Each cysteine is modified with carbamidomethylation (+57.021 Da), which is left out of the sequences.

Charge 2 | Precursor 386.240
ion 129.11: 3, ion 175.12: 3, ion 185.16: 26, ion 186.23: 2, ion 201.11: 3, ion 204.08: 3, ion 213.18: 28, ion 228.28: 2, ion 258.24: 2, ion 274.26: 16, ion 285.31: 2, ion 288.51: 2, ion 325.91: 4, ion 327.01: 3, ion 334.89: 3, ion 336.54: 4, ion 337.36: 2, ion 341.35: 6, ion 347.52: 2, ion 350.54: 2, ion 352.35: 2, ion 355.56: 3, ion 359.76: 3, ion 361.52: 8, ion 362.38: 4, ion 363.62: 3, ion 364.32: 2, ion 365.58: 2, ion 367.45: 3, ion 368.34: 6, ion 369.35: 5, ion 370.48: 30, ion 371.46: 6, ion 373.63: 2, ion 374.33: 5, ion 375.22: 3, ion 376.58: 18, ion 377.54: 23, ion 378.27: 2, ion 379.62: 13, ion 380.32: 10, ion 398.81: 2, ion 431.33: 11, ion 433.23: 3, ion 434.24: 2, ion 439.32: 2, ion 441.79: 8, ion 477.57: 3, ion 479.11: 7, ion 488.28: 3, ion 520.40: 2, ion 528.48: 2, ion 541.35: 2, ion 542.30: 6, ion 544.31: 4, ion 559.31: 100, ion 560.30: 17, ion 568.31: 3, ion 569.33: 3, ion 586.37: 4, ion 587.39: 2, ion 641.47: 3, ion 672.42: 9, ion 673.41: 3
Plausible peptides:
  VLQNLGK - fairly high
Modifications: none | Molecular formula: C34H62N10O10 | Share of listed intensity explained: 50% | Cleavages seen: 4 of 6 | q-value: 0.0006 | Taxon: Magallana gigas | Precursor neutral mass: 770.465 Da | Order not fixed by the main ion series: N4-L5, G6-K7
Ions assigned: y1-H2O 129.11 | a2 185.16 | y2 204.08 | b2 213.18 | b3 341.35 | parent-H2O++ 377.54 | y4 431.33 | y5-NH3 542.30 | y5 559.31 | y5 13C 560.30 | b5 568.31 | y6 672.42 | y6 13C 673.41

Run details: Sample species: Magallana gigas. Sample conditions: material: gill mitochondria; extract: phosphoprotein-enriched mitochondrial proteins. Digestion: trypsin. MS2 resolution: low (0.5 m/z tolerance).